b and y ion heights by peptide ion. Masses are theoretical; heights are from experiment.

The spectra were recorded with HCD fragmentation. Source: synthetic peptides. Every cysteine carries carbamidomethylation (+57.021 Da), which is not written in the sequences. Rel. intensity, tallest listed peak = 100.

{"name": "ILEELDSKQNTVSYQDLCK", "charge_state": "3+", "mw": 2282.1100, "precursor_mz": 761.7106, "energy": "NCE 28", "mz": [147.113, 227.175, 307.143, 356.218, 420.228, 485.261, 535.254, 598.345, 636.328, 663.313, 713.372, 742.364, 785.880, 826.376, 843.394, 899.936, 913.408, 964.457, 1012.477, 1028.978, 1056.557, 1085.520, 1113.525, 1170.600, 1227.567, 1271.648, 1355.626], "intensity": [11, 64, 31, 15, 18, 19, 17, 5, 6, 17, 6, 5, 18, 24, 25, 18, 100, 23, 29, 59, 3, 14, 10, 3, 12, 3, 9], "ion": ["y1", "b2", "y2", "b3", "y3", "b4", "y4", "b5", "b11(2+)", "y5", "b6", "y12(2+)", "y13(2+)", "y6", "y14(2+)", "y15(2+)", "y7", "y16(2+)", "y8", "y17(2+)", "b9", "y18(2+)", "y9", "b10", "y10", "b11", "y11"]}

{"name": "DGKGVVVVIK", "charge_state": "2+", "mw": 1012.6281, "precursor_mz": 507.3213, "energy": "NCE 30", "mz": [147.113, 173.056, 260.197, 301.151, 358.172, 359.265, 421.297, 449.808, 457.241, 458.334, 556.309, 557.402, 655.377, 656.471, 713.492, 754.446, 867.530], "intensity": [44, 3, 37, 6, 9, 15, 31, 67, 14, 7, 17, 19, 34, 9, 100, 40, 10], "ion": ["y1", "b2", "y2", "b3", "b4", "y3", "y8(2+)", "y9(2+)", "b5", "y4", "b6", "y5", "b7", "y6", "y7", "b8", "b9"]}

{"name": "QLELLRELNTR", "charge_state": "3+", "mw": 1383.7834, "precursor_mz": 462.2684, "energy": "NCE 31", "mz": [175.119, 242.150, 276.167, 390.210, 394.722, 451.264, 503.294, 507.806, 572.328, 628.870, 632.336], "intensity": [6, 1, 2, 11, 19, 46, 7, 52, 100, 18, 10], "ion": ["y1", "b2", "y2", "y3", "y6(2+)", "y7(2+)", "y4", "y8(2+)", "y9(2+)", "y10(2+)", "y5"]}

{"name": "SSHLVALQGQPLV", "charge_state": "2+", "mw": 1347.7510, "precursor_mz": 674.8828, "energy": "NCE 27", "mz": [231.170, 312.130, 328.223, 418.735, 425.214, 447.246, 511.275, 524.283, 559.801, 595.320, 616.343, 641.362, 708.404, 754.446, 825.483, 836.462, 893.484, 1021.543], "intensity": [6, 4, 100, 8, 10, 4, 15, 20, 16, 19, 4, 2, 20, 2, 1, 16, 7, 59], "ion": ["y2", "b3", "y3", "b8(2+)", "b4", "b9(2+)", "b10(2+)", "b5", "b11(2+)", "b6", "b12(2+)", "y6", "b7", "y7", "y8", "b8", "b9", "b10"]}

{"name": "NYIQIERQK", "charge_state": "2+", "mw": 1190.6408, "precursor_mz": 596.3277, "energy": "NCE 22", "mz": [147.113, 275.171, 278.114, 391.198, 401.233, 431.272, 457.775, 519.256, 523.275, 539.306, 560.315, 632.340, 673.399, 761.383, 801.458, 914.542, 917.484, 1045.542], "intensity": [12, 10, 74, 62, 3, 41, 84, 17, 7, 31, 36, 5, 38, 14, 100, 66, 12, 17], "ion": ["y1", "y2", "b2", "b3", "y6(2+)", "y3", "y7(2+)", "b4", "b8(2+)", "y8(2+)", "y4", "b5", "y5", "b6", "y6", "y7", "b7", "b8"]}

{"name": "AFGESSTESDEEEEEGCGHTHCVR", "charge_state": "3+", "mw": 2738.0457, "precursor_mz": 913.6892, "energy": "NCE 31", "mz": [175.119, 219.113, 274.187, 276.134, 405.177, 434.218, 492.209, 513.721, 542.232, 571.277, 579.241, 606.753, 671.275, 672.325, 680.289, 735.796, 800.317, 864.839, 866.405, 896.363, 922.352, 965.868, 1026.436, 1030.389, 1080.913, 1083.457, 1124.429, 1167.945, 1212.500, 1232.467, 1260.977, 1341.542, 1470.585, 1599.627, 1728.670, 1930.729], "intensity": [38, 100, 16, 73, 31, 49, 19, 5, 14, 62, 9, 11, 14, 59, 9, 20, 20, 41, 38, 13, 33, 98, 19, 53, 61, 60, 51, 74, 38, 11, 64, 25, 15, 11, 6, 6], "ion": ["y1", "b2", "y2", "b3", "b4", "y3", "b5", "y8(2+)", "y9(2+)", "y4", "b6", "y10(2+)", "y11(2+)", "y5", "b7", "y12(2+)", "y13(2+)", "y14(2+)", "y7", "b9", "y15(2+)", "y16(2+)", "y8", "y17(2+)", "y18(2+)", "y9", "y19(2+)", "y20(2+)", "y10", "y21(2+)", "y22(2+)", "y11", "y12", "y13", "y14", "y16"]}

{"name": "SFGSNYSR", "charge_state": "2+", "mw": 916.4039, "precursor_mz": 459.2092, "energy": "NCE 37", "mz": [175.119, 235.108, 262.151, 292.129, 425.214, 539.257, 626.289, 683.311, 830.379], "intensity": [16, 10, 7, 2, 8, 9, 16, 100, 2], "ion": ["y1", "b2", "y2", "b3", "y3", "y4", "y5", "y6", "y7"]}

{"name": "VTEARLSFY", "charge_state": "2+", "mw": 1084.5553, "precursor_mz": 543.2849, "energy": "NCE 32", "mz": [182.081, 201.123, 329.150, 379.214, 493.751, 557.304, 670.388, 685.367, 756.404, 757.420, 885.446, 904.489, 986.494], "intensity": [71, 50, 25, 3, 2, 13, 4, 7, 43, 35, 100, 19, 68], "ion": ["y1", "b2", "y2", "b7(2+)", "y8(2+)", "b5", "b6", "y5", "y6", "b7", "y7", "b8", "y8"]}

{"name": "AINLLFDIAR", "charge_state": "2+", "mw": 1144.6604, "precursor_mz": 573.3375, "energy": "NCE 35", "mz": [175.119, 185.128, 246.156, 299.171, 359.240, 412.255, 474.267, 525.340, 621.336, 734.420, 847.504, 961.547], "intensity": [15, 30, 6, 70, 36, 20, 22, 2, 100, 100, 32, 81], "ion": ["y1", "b2", "y2", "b3", "y3", "b4", "y4", "b5", "y5", "y6", "y7", "y8"]}

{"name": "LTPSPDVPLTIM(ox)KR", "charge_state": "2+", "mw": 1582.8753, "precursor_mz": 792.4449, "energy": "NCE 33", "mz": [175.119, 215.139, 303.214, 312.192, 437.763, 450.249, 487.297, 544.810, 563.333, 593.337, 636.853, 664.381, 685.379, 710.372, 735.903, 777.465, 874.518, 973.586, 1088.613, 1185.666, 1272.698, 1369.751], "intensity": [7, 8, 1, 1, 17, 4, 11, 2, 3, 49, 9, 6, 19, 1, 4, 5, 100, 12, 7, 22, 5, 9], "ion": ["y1", "b2", "y2", "b3", "y7(2+)", "y3", "y8(2+)", "y9(2+)", "y4", "y10(2+)", "y11(2+)", "y5", "y12(2+)", "b7", "y13(2+)", "y6", "y7", "y8", "y9", "y10", "y11", "y12"]}

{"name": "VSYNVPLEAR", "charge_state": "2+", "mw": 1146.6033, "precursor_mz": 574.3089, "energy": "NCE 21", "mz": [187.108, 246.156, 350.171, 375.199, 464.214, 481.259, 488.283, 524.775, 563.282, 585.336, 684.404, 773.419, 798.447, 961.510, 1048.542], "intensity": [7, 3, 1, 1, 16, 20, 1, 4, 28, 100, 11, 3, 16, 12, 6], "ion": ["b2", "y2", "b3", "y3", "b4", "y8(2+)", "y4", "y9(2+)", "b5", "y5", "y6", "b7", "y7", "y8", "y9"]}

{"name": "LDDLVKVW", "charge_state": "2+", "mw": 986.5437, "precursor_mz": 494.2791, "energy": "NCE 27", "mz": [205.097, 229.118, 304.166, 344.145, 432.261, 531.329, 644.413, 759.440, 783.461, 874.467], "intensity": [100, 74, 15, 73, 44, 41, 14, 75, 37, 41], "ion": ["y1", "b2", "y2", "b3", "y3", "y4", "y5", "y6", "b7", "y7"]}

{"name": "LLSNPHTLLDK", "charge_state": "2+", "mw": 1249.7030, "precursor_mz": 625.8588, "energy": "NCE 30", "mz": [147.113, 227.175, 262.140, 314.207, 363.711, 375.224, 412.237, 428.250, 469.259, 488.308, 512.775, 569.317, 589.356, 726.414, 763.410, 823.467, 937.510, 989.578, 1024.542, 1104.605, 1137.626], "intensity": [16, 48, 15, 12, 5, 5, 27, 5, 12, 5, 54, 29, 13, 11, 8, 76, 16, 7, 100, 9, 7], "ion": ["y1", "b2", "y2", "b3", "y6(2+)", "y3", "y7(2+)", "b4", "y8(2+)", "y4", "y9(2+)", "y10(2+)", "y5", "y6", "b7", "y7", "y8", "b9", "y9", "b10", "y10"]}